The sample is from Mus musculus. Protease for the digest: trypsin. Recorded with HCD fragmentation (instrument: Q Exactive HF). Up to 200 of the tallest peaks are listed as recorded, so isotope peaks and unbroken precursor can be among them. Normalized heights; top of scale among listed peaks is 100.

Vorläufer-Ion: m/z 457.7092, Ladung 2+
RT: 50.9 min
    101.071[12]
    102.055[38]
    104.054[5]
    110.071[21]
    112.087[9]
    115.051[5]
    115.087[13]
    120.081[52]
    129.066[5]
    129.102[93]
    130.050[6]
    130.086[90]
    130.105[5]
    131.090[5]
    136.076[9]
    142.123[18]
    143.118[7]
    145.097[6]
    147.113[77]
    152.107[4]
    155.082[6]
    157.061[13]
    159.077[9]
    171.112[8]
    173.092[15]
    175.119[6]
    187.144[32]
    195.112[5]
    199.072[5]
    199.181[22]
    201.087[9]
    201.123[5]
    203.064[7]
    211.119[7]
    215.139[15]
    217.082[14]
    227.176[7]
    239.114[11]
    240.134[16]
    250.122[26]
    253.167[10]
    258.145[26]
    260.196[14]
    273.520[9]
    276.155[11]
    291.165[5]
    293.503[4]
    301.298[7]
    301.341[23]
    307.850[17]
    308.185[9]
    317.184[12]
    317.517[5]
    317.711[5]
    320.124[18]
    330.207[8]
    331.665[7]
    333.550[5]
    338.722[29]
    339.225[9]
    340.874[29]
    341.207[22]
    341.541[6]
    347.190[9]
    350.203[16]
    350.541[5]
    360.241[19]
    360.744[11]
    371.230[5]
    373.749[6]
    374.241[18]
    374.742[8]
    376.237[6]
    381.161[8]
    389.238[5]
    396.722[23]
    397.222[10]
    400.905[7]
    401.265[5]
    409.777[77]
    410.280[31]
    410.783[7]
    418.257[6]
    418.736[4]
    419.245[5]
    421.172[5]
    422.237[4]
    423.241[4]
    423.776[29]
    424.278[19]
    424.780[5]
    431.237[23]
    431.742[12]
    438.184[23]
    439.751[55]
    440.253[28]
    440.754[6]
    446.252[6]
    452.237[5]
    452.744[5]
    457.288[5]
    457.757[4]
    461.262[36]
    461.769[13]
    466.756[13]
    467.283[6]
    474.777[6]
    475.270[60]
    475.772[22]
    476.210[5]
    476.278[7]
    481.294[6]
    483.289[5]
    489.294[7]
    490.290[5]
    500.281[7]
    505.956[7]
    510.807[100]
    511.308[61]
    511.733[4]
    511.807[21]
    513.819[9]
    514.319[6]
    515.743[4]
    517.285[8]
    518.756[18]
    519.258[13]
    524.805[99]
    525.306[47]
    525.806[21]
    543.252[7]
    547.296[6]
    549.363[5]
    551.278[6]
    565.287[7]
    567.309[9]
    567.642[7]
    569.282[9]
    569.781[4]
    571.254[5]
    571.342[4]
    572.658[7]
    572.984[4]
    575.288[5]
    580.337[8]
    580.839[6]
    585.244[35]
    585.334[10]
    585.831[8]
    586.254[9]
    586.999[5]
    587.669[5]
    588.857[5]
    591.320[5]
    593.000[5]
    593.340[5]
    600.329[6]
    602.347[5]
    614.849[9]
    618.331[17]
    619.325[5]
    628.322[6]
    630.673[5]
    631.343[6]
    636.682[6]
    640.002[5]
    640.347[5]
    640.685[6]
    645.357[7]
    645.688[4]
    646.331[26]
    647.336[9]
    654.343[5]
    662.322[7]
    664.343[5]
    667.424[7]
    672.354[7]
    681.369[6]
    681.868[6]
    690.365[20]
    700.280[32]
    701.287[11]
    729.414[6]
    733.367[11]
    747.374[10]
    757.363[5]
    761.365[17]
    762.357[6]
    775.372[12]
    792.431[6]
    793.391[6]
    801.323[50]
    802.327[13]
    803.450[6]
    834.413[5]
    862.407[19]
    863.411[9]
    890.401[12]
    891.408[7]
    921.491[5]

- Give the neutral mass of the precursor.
  (m/z − 1.00728) × 2 = 913.404 Da.

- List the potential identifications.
  ITDFGMCK (confidence 99%)

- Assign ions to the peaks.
  104.054  immonium M
120.081  immonium F
129.102  y1-H2O
130.086  y1-NH3
130.105  y1-H2O M+1
131.090  y1-NH3 M+1
147.113  y1
187.144  a2
215.139  b2
250.122  y2
320.124  int. DFG
381.161  y3
421.172  int. TDFG
438.184  y4
700.280  y6
701.287  y6 M+1
801.323  y7
802.327  y7 M+1

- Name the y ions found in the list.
  y1, y2, y3, y4, y6 and y7.